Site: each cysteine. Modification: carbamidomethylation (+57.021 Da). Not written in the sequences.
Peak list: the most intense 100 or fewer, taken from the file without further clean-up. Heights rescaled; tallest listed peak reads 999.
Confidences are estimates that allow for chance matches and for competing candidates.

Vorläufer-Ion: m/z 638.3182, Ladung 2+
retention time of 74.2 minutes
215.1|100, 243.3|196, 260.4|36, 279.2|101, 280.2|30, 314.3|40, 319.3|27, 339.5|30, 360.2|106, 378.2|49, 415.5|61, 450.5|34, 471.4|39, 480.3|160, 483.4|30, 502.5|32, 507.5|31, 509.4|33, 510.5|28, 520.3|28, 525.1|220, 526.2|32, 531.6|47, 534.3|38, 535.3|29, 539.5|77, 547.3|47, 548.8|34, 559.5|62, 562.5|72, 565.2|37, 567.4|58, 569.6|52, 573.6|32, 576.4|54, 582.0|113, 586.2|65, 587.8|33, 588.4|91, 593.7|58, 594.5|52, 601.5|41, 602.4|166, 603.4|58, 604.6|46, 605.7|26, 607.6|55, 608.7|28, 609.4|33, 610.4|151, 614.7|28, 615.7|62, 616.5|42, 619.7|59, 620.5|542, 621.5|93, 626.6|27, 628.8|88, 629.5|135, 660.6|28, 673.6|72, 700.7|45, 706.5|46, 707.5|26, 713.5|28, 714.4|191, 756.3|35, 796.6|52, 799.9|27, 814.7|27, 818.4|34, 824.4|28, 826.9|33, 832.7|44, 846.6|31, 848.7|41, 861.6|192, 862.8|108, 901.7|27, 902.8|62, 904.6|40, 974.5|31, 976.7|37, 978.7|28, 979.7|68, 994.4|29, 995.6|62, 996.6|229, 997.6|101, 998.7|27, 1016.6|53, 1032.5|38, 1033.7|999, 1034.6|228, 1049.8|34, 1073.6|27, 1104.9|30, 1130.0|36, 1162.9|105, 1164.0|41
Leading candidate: IEGDFAYGYLK
Probability: 99%
Competing matches: n/a
Theoretical neutral mass: 1274.6183 Da; Precursor error: +2.8 ppm; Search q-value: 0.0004; Protein: Peptide chain release factor 2 (prfB, Q1D377)
Labelled peaks:
  260.4 y_2
  480.3 y_4
  714.4 y_6
  861.6 y_7
  976.7 y_8
  1033.7 y_9
  1162.9 y_10
  582.0 y_10++
  243.3 b_2
  562.5 b_5
  796.6 b_7
  215.1 a_2
  629.5 prec-H2O++
  1034.6 y_9 M+1
  1164.0 y_10 M+1

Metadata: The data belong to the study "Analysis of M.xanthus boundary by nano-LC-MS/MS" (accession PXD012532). The material is from Myxococcus xanthus DK 1622. Experimental condition: strain: DK1622; material: colony cells from interaction zone; medium: CTT agar (1.5%); pairing: wild type with wild type (non-boundary); genotype: wild type. Proteolysis: trypsin. Instrument: LTQ Orbitrap Velos, CID. The fragment scans are low resolution (about ±0.5 m/z).